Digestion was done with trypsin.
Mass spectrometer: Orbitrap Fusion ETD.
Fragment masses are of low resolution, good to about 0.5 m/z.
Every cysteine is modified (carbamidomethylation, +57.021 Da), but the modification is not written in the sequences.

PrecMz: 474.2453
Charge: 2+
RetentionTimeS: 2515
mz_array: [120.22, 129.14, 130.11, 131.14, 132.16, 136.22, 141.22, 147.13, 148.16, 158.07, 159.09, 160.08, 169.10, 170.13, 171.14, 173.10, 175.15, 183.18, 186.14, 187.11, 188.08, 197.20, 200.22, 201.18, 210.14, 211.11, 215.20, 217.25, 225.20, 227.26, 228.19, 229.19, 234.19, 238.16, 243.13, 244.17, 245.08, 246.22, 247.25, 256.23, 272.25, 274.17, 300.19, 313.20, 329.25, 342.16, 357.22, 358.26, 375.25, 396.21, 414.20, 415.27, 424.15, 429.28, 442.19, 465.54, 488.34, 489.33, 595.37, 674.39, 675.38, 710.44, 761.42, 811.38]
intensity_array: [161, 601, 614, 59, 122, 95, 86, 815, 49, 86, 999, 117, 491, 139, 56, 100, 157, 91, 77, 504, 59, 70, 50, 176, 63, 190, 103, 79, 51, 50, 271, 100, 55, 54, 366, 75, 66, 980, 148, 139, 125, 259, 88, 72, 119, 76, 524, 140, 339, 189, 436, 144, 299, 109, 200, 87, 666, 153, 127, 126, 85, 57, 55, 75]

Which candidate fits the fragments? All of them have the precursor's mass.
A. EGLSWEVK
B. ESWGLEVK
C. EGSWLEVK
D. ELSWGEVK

Final answer: C, EGSWLEVK.

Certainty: high, 99%
Peak assignments:
- 129.14: y1-H2O
- 130.11: y1-NH3
- 147.13: y1
- 169.10: b2-H2O
- 187.11: b2
- 228.19: y2-H2O
- 246.22: y2
- 274.17: b3
- 357.22: y3-H2O
- 375.25: y3
- 442.19: b4-H2O
- 465.54: prec-H2O++
- 488.34: y4
- 489.33: y4 isotope
- 674.39: y5
- 761.42: y6